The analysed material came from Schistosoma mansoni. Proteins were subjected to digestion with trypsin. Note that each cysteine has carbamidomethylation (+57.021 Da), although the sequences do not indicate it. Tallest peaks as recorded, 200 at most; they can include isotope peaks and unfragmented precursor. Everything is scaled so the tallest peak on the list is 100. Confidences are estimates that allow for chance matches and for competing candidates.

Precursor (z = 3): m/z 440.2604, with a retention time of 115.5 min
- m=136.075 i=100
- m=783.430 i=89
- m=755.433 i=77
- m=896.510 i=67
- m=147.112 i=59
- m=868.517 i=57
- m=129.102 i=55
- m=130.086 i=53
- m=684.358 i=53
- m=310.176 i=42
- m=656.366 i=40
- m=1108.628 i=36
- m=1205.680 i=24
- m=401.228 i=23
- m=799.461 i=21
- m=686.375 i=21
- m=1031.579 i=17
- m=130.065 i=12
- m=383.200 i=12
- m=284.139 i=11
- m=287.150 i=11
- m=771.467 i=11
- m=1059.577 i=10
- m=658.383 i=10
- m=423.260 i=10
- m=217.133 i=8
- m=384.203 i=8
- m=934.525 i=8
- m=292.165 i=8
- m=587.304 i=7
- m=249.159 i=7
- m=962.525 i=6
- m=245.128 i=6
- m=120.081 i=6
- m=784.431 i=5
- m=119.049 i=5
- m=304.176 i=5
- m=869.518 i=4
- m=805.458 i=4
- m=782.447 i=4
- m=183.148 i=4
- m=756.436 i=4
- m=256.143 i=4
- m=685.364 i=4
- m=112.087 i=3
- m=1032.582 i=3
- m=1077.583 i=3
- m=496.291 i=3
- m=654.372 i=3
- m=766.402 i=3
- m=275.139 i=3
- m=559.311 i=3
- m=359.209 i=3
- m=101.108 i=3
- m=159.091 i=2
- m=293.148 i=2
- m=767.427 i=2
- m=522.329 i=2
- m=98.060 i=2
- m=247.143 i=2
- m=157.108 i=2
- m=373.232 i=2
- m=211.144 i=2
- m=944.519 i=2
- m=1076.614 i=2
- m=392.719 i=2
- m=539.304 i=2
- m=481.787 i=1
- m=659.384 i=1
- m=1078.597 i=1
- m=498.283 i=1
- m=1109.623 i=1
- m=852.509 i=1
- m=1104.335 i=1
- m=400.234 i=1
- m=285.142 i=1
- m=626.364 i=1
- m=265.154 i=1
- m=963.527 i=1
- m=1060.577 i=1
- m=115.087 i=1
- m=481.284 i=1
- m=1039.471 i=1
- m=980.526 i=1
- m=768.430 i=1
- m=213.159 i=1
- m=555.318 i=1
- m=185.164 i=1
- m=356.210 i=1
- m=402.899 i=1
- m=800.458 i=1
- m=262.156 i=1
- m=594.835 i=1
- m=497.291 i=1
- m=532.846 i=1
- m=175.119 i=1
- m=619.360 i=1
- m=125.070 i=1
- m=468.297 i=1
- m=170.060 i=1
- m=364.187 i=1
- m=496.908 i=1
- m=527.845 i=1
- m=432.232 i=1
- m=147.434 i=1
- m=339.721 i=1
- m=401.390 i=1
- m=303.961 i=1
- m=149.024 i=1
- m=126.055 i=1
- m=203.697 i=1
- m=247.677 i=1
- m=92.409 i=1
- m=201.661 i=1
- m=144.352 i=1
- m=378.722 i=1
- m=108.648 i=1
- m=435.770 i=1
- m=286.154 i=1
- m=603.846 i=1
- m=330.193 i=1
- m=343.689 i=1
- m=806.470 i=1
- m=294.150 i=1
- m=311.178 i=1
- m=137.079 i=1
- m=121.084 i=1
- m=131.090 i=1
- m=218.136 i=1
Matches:
1. IPFRPWVLYK 99%
Modifications: none; Cleavages seen: 8 of 9; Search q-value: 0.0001; Source protein: DUF3800 domain-containing protein (G4LX23); Protein's organism: Schistosoma mansoni; Stretches of unproven order: P5-W6
Matched peaks:
101.108: immonium K
112.087: immonium R-NH3
120.081: immonium F
121.084: immonium F iso1
129.102: y1-H2O
130.086: y1-NH3
131.090: y1-NH3 iso1
136.075: immonium Y
137.079: immonium Y iso1
147.112: y1
159.091: immonium W
183.148: a2
211.144: b2
292.165: y2-H2O
293.148: y2-NH3
294.150: y2-NH3 iso1
310.176: y2
311.178: y2 iso1
401.228: int(PFR)
423.260: y3
481.284: y7²⁺
496.291: int(PWVL)
497.291: int(PWVL) iso1
498.283: int(PFRP)
522.329: y4
539.304: int(RPWV)
587.304: int(FRPW)
594.835: y9-NH3²⁺
684.358: int(PFRPW)
685.364: int(PFRPW) iso1
783.430: int(PFRPWV)
784.431: int(PFRPWV) iso1
805.458: y6
868.517: a7
869.518: a7 iso1
896.510: b7
1108.628: y8
1109.623: y8 iso1
1205.680: y9